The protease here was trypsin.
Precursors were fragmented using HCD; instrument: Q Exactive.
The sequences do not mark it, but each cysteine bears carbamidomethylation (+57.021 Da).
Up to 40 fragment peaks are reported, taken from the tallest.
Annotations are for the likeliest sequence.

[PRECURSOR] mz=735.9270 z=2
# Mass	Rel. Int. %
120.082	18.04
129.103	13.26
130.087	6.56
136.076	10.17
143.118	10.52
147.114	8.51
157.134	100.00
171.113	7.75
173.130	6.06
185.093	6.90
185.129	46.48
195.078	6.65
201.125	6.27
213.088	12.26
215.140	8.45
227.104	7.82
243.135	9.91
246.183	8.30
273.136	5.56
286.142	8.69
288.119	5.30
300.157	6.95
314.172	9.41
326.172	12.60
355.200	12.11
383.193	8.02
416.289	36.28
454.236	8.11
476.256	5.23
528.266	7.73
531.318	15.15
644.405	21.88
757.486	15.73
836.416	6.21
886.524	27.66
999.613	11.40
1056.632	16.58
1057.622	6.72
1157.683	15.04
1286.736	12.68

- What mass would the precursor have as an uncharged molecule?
  (m/z − 1.00728) × 2 = 1469.839 Da.

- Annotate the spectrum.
  a2 = 157.134, b2 = 185.129, y4 = 416.289, y8 = 886.524, y6 = 644.405, y10 = 1056.632, y7 = 757.486, y5 = 531.318, y11 = 1157.683, y1-H2O = 129.103, y12 = 1286.736, y9 = 999.613, internal GI-CO = 143.118, internal IE = 243.135, b3 = 314.172, internal IDG = 286.142, y1 = 147.114, internal IE-CO = 215.140, y2 = 246.183, b5-H2O = 454.236, internal GI = 171.113, internal GIE = 300.157, y1-NH3 = 130.087, internal ETG = 288.119

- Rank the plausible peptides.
  AIETGIEIIDGLVK
Confidence: 0.99

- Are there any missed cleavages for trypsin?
  Missed cleavages: none.

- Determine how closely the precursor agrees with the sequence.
  m/z (calc) = 735.9243; error = +3.6 ppm.

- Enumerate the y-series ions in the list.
  y1, y2, y4, y5, y6, y7, y8, y9, y10, y11 and y12.